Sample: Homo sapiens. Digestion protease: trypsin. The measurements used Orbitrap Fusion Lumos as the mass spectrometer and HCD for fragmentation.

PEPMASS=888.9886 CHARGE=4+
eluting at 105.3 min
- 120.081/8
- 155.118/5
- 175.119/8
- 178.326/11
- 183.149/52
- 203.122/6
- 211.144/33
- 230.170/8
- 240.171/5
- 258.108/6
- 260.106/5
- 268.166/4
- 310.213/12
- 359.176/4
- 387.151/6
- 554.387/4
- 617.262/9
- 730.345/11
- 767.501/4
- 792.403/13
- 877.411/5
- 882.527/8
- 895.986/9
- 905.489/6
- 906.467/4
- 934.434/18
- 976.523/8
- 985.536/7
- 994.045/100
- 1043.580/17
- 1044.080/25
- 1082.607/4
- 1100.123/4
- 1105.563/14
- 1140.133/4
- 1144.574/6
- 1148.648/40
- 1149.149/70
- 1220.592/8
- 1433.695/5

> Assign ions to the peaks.
y1 (175.12), y6 (792.40), y7 (905.49), y8 (976.52), y9 (1105.56), y10 (1220.59), y12 (1433.70), y13++ (895.99), y15++ (994.05), y16++ (1043.58), y17++ (1100.12), y18++ (1148.65), b3 (359.18), b5 (617.26), b6 (730.35), b7 (877.41), b8 (934.43), b10 (1144.57), y15-NH3++ (985.54), y18-NH3++ (1140.13), a2 (203.12), PI-CO internal (183.15), PI internal (211.14), QE internal (258.11), MQ internal (260.11), GPI internal (268.17), PIV internal (310.21), QEE internal (387.15), PVK(tmt) internal (554.39), PVK(tmt)NV internal (767.50), PVK(tmt)NVD internal (882.53), immonium F (120.08), intact tag (230.17), y16++ 13C (1044.08), y18++ 13C (1149.15)

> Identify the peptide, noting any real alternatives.
1) VMQEEIFGPILPIVPVK(tmt)NVDEAINFINER	confident